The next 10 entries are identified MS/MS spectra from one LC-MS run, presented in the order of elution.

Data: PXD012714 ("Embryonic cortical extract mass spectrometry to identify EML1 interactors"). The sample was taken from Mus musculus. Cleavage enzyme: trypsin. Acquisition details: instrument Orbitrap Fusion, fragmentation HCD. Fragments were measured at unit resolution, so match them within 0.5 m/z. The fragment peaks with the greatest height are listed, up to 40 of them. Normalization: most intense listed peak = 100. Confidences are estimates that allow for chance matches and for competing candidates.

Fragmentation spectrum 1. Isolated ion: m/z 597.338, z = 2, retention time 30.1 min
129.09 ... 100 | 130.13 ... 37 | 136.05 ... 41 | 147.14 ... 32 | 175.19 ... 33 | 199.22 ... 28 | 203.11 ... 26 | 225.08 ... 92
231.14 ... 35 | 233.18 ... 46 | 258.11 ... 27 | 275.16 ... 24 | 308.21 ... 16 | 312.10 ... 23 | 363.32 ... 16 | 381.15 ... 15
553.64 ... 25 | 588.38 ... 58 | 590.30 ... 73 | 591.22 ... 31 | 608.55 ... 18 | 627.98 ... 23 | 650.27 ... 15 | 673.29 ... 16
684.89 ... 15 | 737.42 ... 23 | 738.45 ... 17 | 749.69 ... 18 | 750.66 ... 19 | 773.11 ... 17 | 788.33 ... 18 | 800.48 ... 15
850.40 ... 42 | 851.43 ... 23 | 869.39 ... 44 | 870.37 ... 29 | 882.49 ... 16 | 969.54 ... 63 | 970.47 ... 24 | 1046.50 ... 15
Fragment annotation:
129.09: y1-H2O
225.08: b2
969.54: y8
147.14: y1
258.11: y2-NH3
970.47: y8 M+1
275.16: y2
312.10: b3
788.33: b7-H2O
882.49: y7
What it could be:
1) SHSFFSLLKK: 99%
Monoisotopic mass: 1192.6604 Da
Matched intensity: 34%
Protein: APC membrane recruitment protein 2 (Amer2, Q8CCJ4)

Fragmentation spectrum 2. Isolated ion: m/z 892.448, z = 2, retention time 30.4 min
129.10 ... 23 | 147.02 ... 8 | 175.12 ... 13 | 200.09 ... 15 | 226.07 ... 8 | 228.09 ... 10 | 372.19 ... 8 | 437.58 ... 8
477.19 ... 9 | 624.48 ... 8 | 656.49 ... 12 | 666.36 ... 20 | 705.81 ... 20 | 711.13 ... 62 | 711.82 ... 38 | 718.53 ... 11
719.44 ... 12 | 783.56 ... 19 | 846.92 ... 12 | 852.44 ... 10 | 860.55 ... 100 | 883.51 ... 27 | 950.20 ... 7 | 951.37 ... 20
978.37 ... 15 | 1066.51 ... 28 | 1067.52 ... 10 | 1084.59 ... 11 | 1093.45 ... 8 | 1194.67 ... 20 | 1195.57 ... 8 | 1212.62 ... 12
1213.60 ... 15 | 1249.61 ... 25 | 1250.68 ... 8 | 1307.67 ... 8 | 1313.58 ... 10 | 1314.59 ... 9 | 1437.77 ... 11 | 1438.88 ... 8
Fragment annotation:
1066.51: y9
883.51: prec-H2O++
129.10: y1-H2O
1194.67: y10
783.56: y13++
718.53: b6
1067.52: y9 M+1
477.19: y4
372.19: y3-H2O
147.02: y1
624.48: y5
1195.57: y10 M+1
1307.67: b11
What it could be:
1) MSELEKLEEAFSRSK: 90%
Monoisotopic mass: 1782.8822 Da
Matched intensity: 27%
Protein: Filamin-A-interacting protein 1 (Filip1, Q9CS72)

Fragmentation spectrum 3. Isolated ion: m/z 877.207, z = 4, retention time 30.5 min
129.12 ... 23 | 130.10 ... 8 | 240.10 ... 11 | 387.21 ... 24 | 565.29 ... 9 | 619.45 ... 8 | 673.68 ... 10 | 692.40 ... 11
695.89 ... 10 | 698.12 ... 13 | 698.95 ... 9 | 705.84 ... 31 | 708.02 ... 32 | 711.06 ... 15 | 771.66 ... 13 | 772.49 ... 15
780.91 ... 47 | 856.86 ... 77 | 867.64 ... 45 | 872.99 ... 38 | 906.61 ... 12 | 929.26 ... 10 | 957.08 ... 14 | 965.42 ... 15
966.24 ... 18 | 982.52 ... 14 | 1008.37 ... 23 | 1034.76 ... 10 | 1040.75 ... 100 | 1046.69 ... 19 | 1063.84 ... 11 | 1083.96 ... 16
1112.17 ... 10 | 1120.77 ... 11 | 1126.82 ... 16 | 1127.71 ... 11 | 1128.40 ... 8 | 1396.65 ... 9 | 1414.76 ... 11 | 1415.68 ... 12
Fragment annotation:
1040.75: y34+++
856.86: b17++
867.64: b27+++
872.99: prec-H2O++++
708.02: y16++
387.21: b3
1008.37: y33+++
129.12: y1-H2O
1046.69: b21++
1126.82: y36+++
1083.96: y35+++
982.52: b20++
957.08: y31+++
698.12: b21+++
1415.68: y16 M+1
906.61: y10
1414.76: y16
240.10: b2-H2O
1396.65: y16-H2O
What it could be:
1) KEEPPGGSDHSGARPIPGPPKPSGPGLGSLASSSVAK: 90%
Monoisotopic mass: 3504.7961 Da
Matched intensity: 64%
Protein: APC membrane recruitment protein 2 (Amer2, Q8CCJ4)

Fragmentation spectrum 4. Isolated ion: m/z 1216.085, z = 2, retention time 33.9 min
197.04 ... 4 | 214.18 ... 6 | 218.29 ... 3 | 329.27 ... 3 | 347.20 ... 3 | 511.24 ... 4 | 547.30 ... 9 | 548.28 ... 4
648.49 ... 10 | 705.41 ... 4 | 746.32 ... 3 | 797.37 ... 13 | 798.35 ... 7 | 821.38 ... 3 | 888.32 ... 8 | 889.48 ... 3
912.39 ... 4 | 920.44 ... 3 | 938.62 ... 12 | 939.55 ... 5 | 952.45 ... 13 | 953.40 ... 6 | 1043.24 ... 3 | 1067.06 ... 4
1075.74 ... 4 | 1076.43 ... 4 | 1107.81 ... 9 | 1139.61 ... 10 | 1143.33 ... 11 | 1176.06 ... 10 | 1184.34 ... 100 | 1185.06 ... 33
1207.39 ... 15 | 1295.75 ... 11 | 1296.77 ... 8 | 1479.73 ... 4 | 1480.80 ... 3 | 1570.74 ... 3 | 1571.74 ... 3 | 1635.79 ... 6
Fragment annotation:
1207.39: prec-H2O++
952.45: b8
797.37: y7
1143.33: b20++
1139.61: y10
1107.81: b19++
547.30: y5
798.35: y7 M+1
953.40: b8 M+1
214.18: b2
1479.73: y13
912.39: y8
548.28: y5 M+1
197.04: b2-NH3
511.24: b5
1480.80: y13 M+1
821.38: b7
329.27: y3-H2O
347.20: y3
218.29: y2
What it could be:
1) GRPVTM(ox)YMPKDQVDSYSLEAK: 85%
2) GRPVTMYM(ox)PKDQVDSYSLEAK: 15%
Monoisotopic mass: 2430.1559 Da
Matched intensity: 36%
Protein: Echinoderm microtubule-associated protein-like 1 (Eml1, Q05BC3)

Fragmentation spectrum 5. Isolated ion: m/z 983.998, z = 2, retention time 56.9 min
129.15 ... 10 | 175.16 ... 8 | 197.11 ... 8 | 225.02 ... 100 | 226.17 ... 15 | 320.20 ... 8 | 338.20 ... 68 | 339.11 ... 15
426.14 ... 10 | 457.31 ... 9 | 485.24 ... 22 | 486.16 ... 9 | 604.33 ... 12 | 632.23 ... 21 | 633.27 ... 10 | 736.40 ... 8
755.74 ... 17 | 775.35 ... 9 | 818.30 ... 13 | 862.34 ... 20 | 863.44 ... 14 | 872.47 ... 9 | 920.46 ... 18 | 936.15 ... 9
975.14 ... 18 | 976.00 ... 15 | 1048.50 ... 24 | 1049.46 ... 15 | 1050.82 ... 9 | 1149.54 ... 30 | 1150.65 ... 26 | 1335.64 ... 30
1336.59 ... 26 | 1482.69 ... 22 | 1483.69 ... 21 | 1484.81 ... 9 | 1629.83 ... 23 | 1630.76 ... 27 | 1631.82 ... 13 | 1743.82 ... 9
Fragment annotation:
225.02: b2
338.20: b3
1149.54: y10
1335.64: y11
1630.76: y13 M+1
1336.59: y11 M+1
1150.65: y10 M+1
1048.50: y9
1629.83: y13
485.24: b4
1482.69: y12
632.23: b5
1483.69: y12 M+1
862.34: y8
975.14: prec-H2O++
1049.46: y9 M+1
863.44: y8 M+1
818.30: b6
604.33: y5
633.27: b5 M+1
457.31: a4
486.16: b4 M+1
775.35: y7
320.20: b3-H2O
197.11: a2
What it could be:
1) SHIFFWTWSGNSLTRK: 99%
Monoisotopic mass: 1965.9850 Da
Matched intensity: 77%
Protein: Echinoderm microtubule-associated protein-like 4 (Eml4, Q3UMY5)

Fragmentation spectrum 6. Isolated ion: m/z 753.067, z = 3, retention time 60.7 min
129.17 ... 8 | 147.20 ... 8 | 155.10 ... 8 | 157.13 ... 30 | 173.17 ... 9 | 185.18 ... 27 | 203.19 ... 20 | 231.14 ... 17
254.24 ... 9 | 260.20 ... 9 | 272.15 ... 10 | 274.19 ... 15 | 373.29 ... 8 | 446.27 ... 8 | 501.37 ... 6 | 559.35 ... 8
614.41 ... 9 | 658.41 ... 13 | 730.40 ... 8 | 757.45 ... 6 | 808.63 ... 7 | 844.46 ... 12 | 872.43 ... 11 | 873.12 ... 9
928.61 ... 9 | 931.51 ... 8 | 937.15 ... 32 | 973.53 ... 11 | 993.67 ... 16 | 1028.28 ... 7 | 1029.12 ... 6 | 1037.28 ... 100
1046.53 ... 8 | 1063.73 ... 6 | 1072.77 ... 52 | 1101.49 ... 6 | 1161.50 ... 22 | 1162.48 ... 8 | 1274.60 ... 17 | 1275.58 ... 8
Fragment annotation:
1037.28: y17++
1072.77: y18++
937.15: y15++
157.13: a2
185.18: b2
993.67: y16++
844.46: y7
872.43: y14++
973.53: y8
272.15: b3
260.20: y2
254.24: b3-H2O
614.41: y5
129.17: y1-H2O
147.20: y1
730.40: y12++
373.29: y3
808.63: y13++
1101.49: y9
501.37: y4
1063.73: y18-H2O++
What it could be:
1) IASLEQRVQMQEDDIQLLK: 99%
Monoisotopic mass: 2256.1784 Da
Matched intensity: 65%
Protein: Echinoderm microtubule-associated protein-like 1 (Eml1, Q05BC3)

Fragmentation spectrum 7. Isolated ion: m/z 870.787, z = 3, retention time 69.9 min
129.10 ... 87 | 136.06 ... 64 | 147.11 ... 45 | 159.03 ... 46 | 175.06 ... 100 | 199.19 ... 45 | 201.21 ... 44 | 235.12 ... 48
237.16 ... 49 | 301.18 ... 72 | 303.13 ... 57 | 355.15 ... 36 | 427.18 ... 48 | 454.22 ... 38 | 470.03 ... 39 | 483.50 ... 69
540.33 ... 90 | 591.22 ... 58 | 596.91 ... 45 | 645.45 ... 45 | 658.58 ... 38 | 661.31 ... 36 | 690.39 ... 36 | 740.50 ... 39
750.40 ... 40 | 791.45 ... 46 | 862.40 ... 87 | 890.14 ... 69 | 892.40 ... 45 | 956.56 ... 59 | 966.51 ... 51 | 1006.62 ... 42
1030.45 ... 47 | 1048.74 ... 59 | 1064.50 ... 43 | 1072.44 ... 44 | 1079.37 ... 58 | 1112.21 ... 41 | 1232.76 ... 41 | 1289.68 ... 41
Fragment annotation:
540.33: b9++
129.10: y1-H2O
301.18: b2
136.06: immonium Y
1048.74: y10
591.22: y5
1079.37: b9
966.51: b8
427.18: b7++
791.45: y7
147.11: y1
596.91: b10++
645.45: y13++
1289.68: y13
1232.76: y12 or b23++
What it could be:
1) YHAEQSHLLIEGPSGTVSLPFSLK: 99%
Monoisotopic mass: 2609.3490 Da
Matched intensity: 41%
Protein: Doublesex- and mab-3-related transcription factor 3 (Dmrt3, Q80WT2)

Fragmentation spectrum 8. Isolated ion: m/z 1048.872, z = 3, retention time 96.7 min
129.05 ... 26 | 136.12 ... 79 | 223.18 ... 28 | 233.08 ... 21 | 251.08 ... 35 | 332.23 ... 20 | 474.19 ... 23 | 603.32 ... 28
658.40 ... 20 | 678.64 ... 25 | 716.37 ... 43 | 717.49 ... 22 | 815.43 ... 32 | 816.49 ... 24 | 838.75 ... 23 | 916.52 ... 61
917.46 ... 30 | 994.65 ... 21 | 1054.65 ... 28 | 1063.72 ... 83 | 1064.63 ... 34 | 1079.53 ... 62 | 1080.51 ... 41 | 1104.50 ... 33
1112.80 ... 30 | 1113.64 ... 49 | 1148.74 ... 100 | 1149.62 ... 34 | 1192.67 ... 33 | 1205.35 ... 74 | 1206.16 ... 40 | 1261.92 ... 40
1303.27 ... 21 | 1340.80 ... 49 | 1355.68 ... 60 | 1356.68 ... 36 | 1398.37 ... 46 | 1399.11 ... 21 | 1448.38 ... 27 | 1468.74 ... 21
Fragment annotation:
1148.74: y20++
1063.72: y18++
136.12: immonium Y
1205.35: y21++
1079.53: y9
916.52: y8
1355.68: y11
1340.80: y24++
1398.37: y25++
716.37: y6
1080.51: y9 M+1
1261.92: y22++
1356.68: y11 M+1
251.08: b2
1192.67: y10
815.43: y7
1112.80: y19++
917.46: y8 M+1
603.32: y5
223.18: a2
1054.65: y18-H2O++
129.05: y1-H2O
678.64: y11++
474.19: y4
838.75: b16++
717.49: y6 M+1
1468.74: y12
1303.27: y23-H2O++
233.08: b2-H2O
332.23: b3-H2O
What it could be:
1) YSVDGTLLAVGSHDNFIYLYTVLENGRK: 99%
Monoisotopic mass: 3143.5928 Da
Matched intensity: 80%
Protein: Echinoderm microtubule-associated protein-like 4 (Eml4, Q3UMY5)

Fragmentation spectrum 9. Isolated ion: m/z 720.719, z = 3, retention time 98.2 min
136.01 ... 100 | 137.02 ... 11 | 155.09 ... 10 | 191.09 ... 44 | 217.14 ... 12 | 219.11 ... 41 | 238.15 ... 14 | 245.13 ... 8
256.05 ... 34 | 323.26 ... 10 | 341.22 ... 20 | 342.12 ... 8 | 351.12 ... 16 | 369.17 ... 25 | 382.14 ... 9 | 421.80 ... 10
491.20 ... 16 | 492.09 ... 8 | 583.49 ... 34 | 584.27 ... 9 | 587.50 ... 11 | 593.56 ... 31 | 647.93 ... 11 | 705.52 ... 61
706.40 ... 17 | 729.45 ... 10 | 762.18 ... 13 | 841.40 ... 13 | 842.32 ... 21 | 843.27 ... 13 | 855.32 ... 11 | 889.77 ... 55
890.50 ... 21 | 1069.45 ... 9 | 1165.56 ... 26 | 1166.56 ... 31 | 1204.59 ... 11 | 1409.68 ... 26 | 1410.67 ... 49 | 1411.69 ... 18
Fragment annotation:
136.01: immonium Y
705.52: y12++
889.77: y16++
191.09: a2
219.11: b2
583.49: y10++
593.56: y16+++
1165.56: y10
1409.68: y12
842.32: y7
491.20: y4
841.40: y15++
762.18: y13++
843.27: y7 M+1
1204.59: b11
647.93: y17+++ or y11-H2O++
421.80: y7++
382.14: b3
What it could be:
1) AFYPGTLPFPLLHVDTGWK isolated at M+1: 90%
Monoisotopic mass: 2158.1251 Da
Matched intensity: 60%

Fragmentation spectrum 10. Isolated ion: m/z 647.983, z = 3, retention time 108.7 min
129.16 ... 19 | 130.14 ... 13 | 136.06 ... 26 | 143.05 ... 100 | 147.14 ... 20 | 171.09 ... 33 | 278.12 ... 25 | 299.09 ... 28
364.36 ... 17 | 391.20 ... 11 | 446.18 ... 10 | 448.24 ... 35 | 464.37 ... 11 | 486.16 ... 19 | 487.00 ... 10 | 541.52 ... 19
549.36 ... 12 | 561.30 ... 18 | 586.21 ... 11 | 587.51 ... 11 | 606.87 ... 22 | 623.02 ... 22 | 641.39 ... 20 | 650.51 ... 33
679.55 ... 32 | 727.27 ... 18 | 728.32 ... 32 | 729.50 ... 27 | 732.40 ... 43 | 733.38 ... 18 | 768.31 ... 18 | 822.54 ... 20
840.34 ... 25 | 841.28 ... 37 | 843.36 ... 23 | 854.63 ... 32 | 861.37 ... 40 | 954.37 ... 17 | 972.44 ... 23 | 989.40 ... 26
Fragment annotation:
841.28: b9 or b16++
650.51: b13++
679.55: y12++
728.32: b14++ or y13++
972.44: y8
606.87: b12++
641.39: b13-H2O++
486.16: y13+++ or b10++
561.30: b16+++
What it could be:
1) AQEGTPAEGEQNSRKPSR: 90%
Monoisotopic mass: 1940.9300 Da
Matched intensity: 24%